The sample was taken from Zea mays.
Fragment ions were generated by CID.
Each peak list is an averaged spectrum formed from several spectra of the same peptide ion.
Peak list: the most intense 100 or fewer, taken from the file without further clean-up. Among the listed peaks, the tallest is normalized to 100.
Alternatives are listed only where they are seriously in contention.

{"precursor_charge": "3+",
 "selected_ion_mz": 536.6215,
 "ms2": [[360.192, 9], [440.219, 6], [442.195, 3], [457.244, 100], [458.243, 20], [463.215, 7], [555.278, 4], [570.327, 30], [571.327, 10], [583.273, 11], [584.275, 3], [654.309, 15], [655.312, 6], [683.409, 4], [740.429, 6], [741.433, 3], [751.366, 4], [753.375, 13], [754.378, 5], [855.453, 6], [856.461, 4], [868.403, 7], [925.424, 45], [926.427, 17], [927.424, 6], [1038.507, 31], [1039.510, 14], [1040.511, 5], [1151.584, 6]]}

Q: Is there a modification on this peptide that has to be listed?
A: No, there is none to report.

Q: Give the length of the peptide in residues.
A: Number of residues: 16.

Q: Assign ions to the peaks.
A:
mz,ion
360.19,y3
440.22,y4-17
457.24,y4
458.24,y4 M+1
463.22,b10^2
555.28,a6
570.33,y5
571.33,y5 M+1
583.27,b6
584.28,b6 M+1
654.31,b7
655.31,b7 M+1
683.41,y6
740.43,y7
741.43,y7 M+1
753.38,b8
754.38,b8 M+1
855.45,y8
856.46,y8 M+1
868.40,b9
925.42,b10
926.43,b10 M+1
927.42,b10 M+2
1038.51,b11
1039.51,b11 M+1
1040.51,b11 M+2
1151.58,b12

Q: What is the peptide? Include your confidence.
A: SSASHLAVDGILPGQR
P(correct): 0.99